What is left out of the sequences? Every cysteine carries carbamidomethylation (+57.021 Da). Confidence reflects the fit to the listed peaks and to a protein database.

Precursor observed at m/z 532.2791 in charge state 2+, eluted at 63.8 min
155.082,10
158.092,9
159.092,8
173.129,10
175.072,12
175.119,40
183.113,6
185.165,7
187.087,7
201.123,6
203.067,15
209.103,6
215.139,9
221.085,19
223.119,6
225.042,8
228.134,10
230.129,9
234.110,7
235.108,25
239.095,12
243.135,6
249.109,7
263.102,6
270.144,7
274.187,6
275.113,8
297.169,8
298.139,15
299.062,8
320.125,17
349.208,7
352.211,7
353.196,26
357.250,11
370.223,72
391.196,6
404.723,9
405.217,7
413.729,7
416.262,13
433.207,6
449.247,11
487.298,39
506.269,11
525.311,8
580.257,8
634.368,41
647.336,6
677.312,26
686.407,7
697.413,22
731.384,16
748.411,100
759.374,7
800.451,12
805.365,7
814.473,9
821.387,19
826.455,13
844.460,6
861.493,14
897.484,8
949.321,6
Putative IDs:
1. DSINFAQLR [very high]
Modified residues: none
Calculated mass: 1062.5458 Da
Mass error: -2.0 ppm
Bonds covered: 6 of 8
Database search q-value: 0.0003
Protein: Protein kinase domain-containing protein (CHLRE_03g154250v5, A0A2K3DVW7)
Residues: 309-317
Taxon: Chlamydomonas reinhardtii
Residues whose order the peaks leave open: D1-S2, Q7-L8
Peak identities: 175.12: y1, 416.26: y3, 487.30: y4, 634.37: y5, 748.41: y6, 861.49: y7, 203.07: b2, 158.09: y1-NH3, 731.38: y6-NH3, 298.14: b3-H2O, 175.07: a2

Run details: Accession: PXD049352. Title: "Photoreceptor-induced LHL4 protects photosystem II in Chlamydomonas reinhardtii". Origin (species): Chlamydomonas reinhardtii. The proteins were cleaved with trypsin. The peptides were measured on Orbitrap Exploris 480.